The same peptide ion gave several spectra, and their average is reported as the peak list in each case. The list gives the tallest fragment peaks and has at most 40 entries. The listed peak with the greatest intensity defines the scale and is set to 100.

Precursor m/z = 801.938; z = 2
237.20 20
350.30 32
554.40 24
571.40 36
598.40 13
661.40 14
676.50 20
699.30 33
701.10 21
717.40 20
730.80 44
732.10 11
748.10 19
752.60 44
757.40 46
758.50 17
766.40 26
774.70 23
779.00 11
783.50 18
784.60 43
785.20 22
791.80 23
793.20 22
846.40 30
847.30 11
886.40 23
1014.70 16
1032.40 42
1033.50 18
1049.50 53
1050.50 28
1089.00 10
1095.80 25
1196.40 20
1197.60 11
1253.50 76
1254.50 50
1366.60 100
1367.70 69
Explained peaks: y5 (571.40); y6 (757.40); y7 (886.40); y8 (1049.50); y9 (1196.40); y10 (1253.50); y11 (1366.60); y12++ (752.60); b2 (237.20); b3 (350.30); b5 (554.40); b6 (717.40); b7 (846.40); b8 (1032.40); b6-H2O (699.30); parent-H2O++ (793.20); y6 13C (758.50); b7 13C (847.30); b8 13C (1033.50); y8 13C (1050.50); y9 13C (1197.60); y10 13C (1254.50); y11 13C (1367.70)
What it could be:
- VHLGFYEWPLTLK (confidence 0.99)
Calculated monoisotopic mass: 1601.8606 Da; Bond coverage: 8 of 12; Order taken from the database: P9-K13

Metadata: The sample under study is from Rattus norvegicus. Fragmentation was carried out by CID. Fragments were measured at unit resolution, so match them within 0.5 m/z.